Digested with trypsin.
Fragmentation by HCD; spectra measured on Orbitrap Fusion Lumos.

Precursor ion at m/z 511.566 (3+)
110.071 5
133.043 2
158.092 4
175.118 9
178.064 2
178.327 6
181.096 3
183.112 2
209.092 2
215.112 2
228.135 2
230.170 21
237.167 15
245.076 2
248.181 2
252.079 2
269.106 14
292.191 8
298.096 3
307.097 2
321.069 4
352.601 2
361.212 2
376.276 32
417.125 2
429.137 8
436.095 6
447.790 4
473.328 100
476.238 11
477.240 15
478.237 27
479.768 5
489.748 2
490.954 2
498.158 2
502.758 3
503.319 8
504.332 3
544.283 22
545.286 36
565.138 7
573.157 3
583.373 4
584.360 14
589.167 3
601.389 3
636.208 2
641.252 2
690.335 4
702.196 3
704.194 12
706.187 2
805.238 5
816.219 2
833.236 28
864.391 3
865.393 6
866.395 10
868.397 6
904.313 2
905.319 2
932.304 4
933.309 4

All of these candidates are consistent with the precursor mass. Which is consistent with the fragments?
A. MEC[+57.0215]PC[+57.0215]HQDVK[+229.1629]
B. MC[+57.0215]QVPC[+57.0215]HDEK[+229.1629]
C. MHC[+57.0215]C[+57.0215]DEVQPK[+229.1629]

The answer is MHC[+57.0215]C[+57.0215]DEVQPK[+229.1629], option C.

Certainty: confident
What each peak is:
  110.07 immonium H
  133.04 immonium C(cam)
  228.14 internal VQ
  230.17 whole tag
  237.17 y2^2+
  245.08 internal DE
  269.11 b2
  298.10 internal HC[+57.0215]
  321.07 internal C[+57.0215]C[+57.0215]
  352.60 b5^2+
  376.28 y1
  417.13 b6^2+
  429.14 b3
  436.10 internal C[+57.0215]C[+57.0215]D
  473.33 y2
  565.14 internal C[+57.0215]C[+57.0215]DE
  573.16 internal HC[+57.0215]C[+57.0215]D
  583.37 y3-18
  584.36 y3-17
  589.17 b4
  601.39 y3
  704.19 b5
  805.24 a6
  833.24 b6
  904.31 a7
  932.30 b7
  933.31 b7 isotope